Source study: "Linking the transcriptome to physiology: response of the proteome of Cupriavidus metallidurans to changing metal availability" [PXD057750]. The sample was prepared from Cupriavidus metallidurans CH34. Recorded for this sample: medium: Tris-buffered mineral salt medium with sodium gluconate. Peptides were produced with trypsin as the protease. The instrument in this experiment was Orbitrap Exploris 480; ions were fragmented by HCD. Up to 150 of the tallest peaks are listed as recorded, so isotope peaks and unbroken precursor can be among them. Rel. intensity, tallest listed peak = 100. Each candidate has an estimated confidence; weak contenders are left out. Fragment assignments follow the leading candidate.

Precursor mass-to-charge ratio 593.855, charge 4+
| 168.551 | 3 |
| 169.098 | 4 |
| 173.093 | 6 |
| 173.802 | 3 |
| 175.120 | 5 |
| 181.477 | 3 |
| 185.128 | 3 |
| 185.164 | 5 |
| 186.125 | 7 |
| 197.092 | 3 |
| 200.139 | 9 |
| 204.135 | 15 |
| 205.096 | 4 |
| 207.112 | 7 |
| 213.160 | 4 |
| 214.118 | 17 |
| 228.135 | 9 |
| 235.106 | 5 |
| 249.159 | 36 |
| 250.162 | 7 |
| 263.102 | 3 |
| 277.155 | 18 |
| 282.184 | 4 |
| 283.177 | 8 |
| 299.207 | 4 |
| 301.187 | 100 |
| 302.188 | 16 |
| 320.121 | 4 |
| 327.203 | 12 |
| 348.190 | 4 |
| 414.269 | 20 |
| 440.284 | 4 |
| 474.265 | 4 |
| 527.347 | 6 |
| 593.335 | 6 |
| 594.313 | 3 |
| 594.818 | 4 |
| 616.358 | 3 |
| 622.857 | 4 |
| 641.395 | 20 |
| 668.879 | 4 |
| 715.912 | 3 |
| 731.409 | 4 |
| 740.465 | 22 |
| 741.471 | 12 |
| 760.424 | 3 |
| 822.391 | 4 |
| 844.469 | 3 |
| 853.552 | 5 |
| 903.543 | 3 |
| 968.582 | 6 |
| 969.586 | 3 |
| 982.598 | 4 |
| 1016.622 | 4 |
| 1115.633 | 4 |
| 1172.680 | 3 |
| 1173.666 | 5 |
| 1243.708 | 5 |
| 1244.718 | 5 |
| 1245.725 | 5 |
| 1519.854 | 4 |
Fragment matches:
- 301.187: y3
- 249.159: a2
- 740.465: y7
- 414.269: y4
- 641.395: y6
- 277.155: b2
- 214.118: VN internal
- 302.188: y3 13C
- 204.135: y2
- 741.471: y7 13C
- 327.203: IVN internal
- 200.139: NI-CO internal
- 228.135: NI internal
- 283.177: y3-H2O
- 207.112: YA-CO internal
- 186.125: y2-H2O
- 250.162: a2 13C
- 527.347: y5
- 853.552: y8
- 185.164: VL-CO internal
- 1245.725: b11 13C
- 1244.718: b11
- 235.106: YA internal
- 1243.708: y12
- 1519.854: b14
- 622.857: b11 2+
- 1016.622: b9
- 348.190: b3
- 205.096: FG internal
- 440.284: IVNI internal
- 213.160: VL internal
- 299.207: LK(+57.02) internal
- 320.121: DFG internal
- 903.543: b8
- 263.102: DF internal
- 760.424: b14 2+
- 715.912: b13-H2O 2+
- 185.128: AI internal
Interpretation: IYAGTVLK(+57.02)LLDFGAIVNILPGK
Confidence in the match: 70%